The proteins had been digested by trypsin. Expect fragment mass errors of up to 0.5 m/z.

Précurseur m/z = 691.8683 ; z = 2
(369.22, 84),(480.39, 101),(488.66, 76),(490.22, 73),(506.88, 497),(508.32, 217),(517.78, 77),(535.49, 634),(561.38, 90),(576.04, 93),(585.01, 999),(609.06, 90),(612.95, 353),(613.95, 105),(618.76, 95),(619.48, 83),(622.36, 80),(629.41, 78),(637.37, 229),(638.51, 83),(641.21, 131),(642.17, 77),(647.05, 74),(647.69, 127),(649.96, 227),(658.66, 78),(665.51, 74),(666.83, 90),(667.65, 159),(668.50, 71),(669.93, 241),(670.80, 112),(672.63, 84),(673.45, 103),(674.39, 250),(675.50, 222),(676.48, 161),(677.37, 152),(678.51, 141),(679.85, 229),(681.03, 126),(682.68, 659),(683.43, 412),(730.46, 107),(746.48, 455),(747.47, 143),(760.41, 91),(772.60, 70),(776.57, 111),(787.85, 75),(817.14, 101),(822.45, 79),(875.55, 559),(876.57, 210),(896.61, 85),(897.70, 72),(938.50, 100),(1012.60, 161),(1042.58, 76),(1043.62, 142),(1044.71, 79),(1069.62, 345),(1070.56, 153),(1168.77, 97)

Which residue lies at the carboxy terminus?
Arginine, R.

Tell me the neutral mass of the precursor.
Taking the proton mass 1.00728 off the m/z and then multiplying by 2 gives 1381.722 Da.

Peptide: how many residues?
It contains 13 residues.

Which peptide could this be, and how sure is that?
  TLVGHEANTAITR, confident, 99%

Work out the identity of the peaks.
[(561.38, "y5"), (746.48, "y7"), (875.55, "y8"), (1012.60, "y9"), (506.88, "y9^2"), (1069.62, "y10"), (535.49, "y10^2"), (1168.77, "y11"), (585.01, "y11^2"), (508.32, "b5"), (637.37, "b6"), (822.45, "b8"), (490.22, "b5-18"), (619.48, "b6-18"), (480.39, "a5"), (682.68, "precursor-18^2"), (638.51, "b6 iso1"), (747.47, "y7 iso1"), (876.57, "y8 iso1"), (1070.56, "y10 iso1")]

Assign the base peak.
m/z 585.01 is identified as y11^2, representing the last 11 residues (VGHEANTAITR), charge 2+.

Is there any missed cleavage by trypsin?
The peptide contains none.